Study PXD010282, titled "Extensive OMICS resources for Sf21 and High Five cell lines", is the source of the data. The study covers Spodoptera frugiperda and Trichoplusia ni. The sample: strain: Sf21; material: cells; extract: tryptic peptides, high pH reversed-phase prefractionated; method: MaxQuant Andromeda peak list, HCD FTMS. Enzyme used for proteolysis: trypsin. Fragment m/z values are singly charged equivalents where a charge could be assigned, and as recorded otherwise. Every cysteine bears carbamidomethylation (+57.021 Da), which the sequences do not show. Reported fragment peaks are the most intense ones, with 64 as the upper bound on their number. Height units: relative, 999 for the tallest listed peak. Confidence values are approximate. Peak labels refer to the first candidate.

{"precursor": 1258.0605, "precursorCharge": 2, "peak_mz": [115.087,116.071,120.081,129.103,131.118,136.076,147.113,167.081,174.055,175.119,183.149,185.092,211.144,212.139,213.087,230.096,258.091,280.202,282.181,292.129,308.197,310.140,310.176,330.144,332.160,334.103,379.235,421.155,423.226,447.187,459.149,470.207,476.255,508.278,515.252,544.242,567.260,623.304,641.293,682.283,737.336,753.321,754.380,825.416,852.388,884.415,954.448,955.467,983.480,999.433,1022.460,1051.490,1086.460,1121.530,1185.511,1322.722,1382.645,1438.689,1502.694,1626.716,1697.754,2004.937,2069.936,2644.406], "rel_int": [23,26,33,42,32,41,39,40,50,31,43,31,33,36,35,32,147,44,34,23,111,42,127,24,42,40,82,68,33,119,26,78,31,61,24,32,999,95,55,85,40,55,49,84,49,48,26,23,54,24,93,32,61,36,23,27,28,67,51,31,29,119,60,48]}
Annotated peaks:
* 147.113 = y1
* 310.176 = y2
* 470.207 = y3
* 567.260 = y4
* 682.283 = y5
* 753.321 = y6
* 852.388 = y7
* 999.433 = y8
* 1086.460 = y9
* 1185.511 = y10
* 332.160 = b2
* 447.187 = b3
* 544.242 = b4
* 641.293 = b5
* 754.380 = b6
* 825.416 = b7
* 954.448 = b8
* 129.103 = y1-H2O
* 1022.460 = y9-CH4SO
* 1121.530 = y10-CH4SO
* 1382.645 = y12-CH4SO
* 1626.716 = y14-CH4SO
* 1697.754 = y15-CH4SO
* 2004.937 = y18-CH4SO
* 1051.490 = b9-H2O
* 183.149 = PL-CO internal
* 185.092 = DP-CO internal
* 211.144 = PL internal
* 213.087 = DP internal
* 230.096 = PC-CO internal
* 258.091 = PC internal
* 282.181 = PLA internal
* 308.197 = PPL internal
* 310.140 = DPP internal
* 334.103 = W[+31.9898]D internal
* 379.235 = PPLA internal
* 421.155 = PCY internal
* 423.226 = DPPL internal
* 508.278 = PPLAE internal
* 623.304 = PPLAED internal
* 120.081 = F immonium
* 136.076 = Y immonium
Hits:
1) LW[+31.9898]DPPLAEDNFVSM[+15.9949]VADPCYK	0.90
Error: -0.7 ppm
Intensity explained: 80%
Residues whose order the peaks leave open: L1-W2, D9-F11